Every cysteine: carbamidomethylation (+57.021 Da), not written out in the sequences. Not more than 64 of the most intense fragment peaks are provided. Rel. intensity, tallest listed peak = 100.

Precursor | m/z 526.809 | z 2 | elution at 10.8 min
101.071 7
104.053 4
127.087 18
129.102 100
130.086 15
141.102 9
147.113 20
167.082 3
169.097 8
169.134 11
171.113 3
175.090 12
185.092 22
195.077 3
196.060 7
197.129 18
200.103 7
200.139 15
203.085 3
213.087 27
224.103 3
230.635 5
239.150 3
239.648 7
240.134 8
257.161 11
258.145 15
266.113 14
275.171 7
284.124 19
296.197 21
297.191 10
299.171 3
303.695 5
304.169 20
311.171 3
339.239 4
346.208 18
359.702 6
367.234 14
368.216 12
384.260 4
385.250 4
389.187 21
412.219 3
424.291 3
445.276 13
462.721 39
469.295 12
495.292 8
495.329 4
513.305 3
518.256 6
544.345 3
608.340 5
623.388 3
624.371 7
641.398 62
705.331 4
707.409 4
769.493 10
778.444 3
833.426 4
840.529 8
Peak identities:
Imm-Q	101.07
y1-H2O	129.10
y1-NH3	130.09
y1	147.11
a2	185.09
b2-H2O	195.08
b2	213.09
y2-H2O	257.16
y2-NH3	258.15
b3-H2O	266.11
y2	275.17
b3	284.12
int. PVV	296.20
int. PAK	297.19
int. VAQ	299.17
y3	346.21
int. PVVA	367.23
y7^2+	385.25
b4	412.22
int. KPVV	424.29
y4	445.28
y9^2+	469.30
int. PVVAQ	495.29
y5	544.35
b6	608.34
y6-NH3	624.37
y6	641.40
b7	707.41
y7	769.49
b8	778.44
y8	840.53
Ranking: {"DPAKPVVAQK": "99%"}
Mods: none
Bond coverage: 9 of 9
Protein: CDGSH iron-sulfur domain-containing protein 3, mitochondrial (Cisd3, B1AR13)
Observed mass: 1051.603 Da
Stretches of unproven order: none

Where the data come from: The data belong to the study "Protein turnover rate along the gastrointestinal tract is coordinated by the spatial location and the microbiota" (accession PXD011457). Sample source (organism): Mus musculus. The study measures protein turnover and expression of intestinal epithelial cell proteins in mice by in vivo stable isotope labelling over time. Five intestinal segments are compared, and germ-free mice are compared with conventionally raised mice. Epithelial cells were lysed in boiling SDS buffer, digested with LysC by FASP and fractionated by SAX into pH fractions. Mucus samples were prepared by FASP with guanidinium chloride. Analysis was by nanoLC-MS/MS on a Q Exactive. Conditions of this sample: fraction: SAX fraction pH 11. Fragmentation | HCD.